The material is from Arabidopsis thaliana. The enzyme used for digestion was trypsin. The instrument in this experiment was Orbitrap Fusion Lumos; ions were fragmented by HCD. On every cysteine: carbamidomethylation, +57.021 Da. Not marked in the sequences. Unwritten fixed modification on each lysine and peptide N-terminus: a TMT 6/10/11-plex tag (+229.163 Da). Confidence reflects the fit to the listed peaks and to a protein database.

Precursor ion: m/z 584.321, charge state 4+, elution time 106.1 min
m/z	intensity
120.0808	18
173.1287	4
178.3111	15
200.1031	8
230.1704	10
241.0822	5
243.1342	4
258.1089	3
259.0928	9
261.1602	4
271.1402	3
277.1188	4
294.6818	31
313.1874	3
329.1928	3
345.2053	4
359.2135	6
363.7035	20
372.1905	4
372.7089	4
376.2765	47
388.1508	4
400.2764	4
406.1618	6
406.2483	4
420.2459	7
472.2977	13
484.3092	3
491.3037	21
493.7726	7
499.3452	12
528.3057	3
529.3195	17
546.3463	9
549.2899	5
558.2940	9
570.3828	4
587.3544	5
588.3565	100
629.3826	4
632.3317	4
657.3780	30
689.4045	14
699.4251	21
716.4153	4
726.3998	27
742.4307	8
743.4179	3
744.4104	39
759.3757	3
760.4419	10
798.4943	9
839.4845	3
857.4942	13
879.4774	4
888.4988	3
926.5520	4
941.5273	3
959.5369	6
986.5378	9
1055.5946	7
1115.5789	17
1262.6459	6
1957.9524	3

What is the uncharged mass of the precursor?
With 1.00728 as the proton mass, (m/z − 1.00728) × 4 = 2333.255 Da.

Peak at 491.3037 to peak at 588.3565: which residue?
Delta = 97.0528; match: proline (P) (residue mass 97.0528).

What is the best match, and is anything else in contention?
EIGQSLEEFLAQATPDK
Conf.: very high

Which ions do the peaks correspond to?
120.0808 immonium F | 200.1031 internal AQ | 230.1704 intact tag | 241.0822 internal EE-18 | 243.1342 internal LE | 259.0928 internal EE | 261.1602 internal FL | 271.1402 internal AQA | 277.1188 internal EF | 294.6818 y3^2 | 313.1874 internal LAQ | 345.2053 y4^2 | 359.2135 b1 | 372.1905 internal AQAT | 376.2765 y1 | 388.1508 internal EEF-18 | 406.1618 internal EEF | 472.2977 b2 | 491.3037 y2 | 528.3057 y8-17^2 | 529.3195 b3 | 588.3565 y3 | 629.3826 a4 | 657.3780 b4 | 689.4045 y4 | 716.4153 a5 | 726.3998 b5-18 | 742.4307 y5-18 | 743.4179 y5-17 | 744.4104 b5 | 760.4419 y5 | 839.4845 b6-18 | 857.4942 b6 | 888.4988 y6 | 941.5273 y7-18 | 959.5369 y7 | 986.5378 b7 | 1055.5946 y8-17 | 1115.5789 b8 | 1262.6459 b9

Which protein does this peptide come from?
Sedoheptulose-1,7-bisphosphatase, chloroplastic (At3g55800, P46283), residues 75 to 91 (not unique: other genes encoding it, 1).

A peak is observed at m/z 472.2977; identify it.
That peak, m/z 472.2977, is b2: the first 2 residues (EI), charge 1+.

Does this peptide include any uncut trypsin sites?
None present.

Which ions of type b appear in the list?
b1, b2, b3, b4, b5, b6, b7, b8 and b9.